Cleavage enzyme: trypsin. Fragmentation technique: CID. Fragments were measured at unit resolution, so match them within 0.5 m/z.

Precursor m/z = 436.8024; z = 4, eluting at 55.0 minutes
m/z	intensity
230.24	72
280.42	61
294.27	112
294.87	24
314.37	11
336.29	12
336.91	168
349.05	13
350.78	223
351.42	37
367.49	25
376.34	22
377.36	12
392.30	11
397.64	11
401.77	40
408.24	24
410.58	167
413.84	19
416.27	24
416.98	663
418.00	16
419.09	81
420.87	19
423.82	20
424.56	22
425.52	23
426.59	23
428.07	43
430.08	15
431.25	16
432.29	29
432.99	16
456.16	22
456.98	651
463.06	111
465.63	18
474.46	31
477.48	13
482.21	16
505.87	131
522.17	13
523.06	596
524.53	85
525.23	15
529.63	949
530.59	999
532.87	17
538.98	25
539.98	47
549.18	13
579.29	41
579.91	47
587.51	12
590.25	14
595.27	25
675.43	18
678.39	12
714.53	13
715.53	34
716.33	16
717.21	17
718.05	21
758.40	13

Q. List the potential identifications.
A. (+229.16)-K(+229.16)LPDVK(+229.16)K(+229.16)
Est. probability: 99%
Other contenders: none found

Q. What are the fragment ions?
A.
* 416.98 = y3^2
* 456.98 = b4^2
* 523.06 = y5^2
* 350.78 = b2^2
* 294.27 = b1^2
* 579.29 = y6^2
* 715.53 = y2-18
* 474.46 = y4^2
* 376.34 = y1
* 716.33 = y2-18 13C

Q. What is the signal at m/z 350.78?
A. For m/z 350.78, the assignment is b2^2: the first 2 residues (KL), charge 2+.

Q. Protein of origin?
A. LIM and calponin homology domains-containing protein 1 (Limch1, Q3UH68), residues 241 to 247.

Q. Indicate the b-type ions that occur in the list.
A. b1, b2 and b4.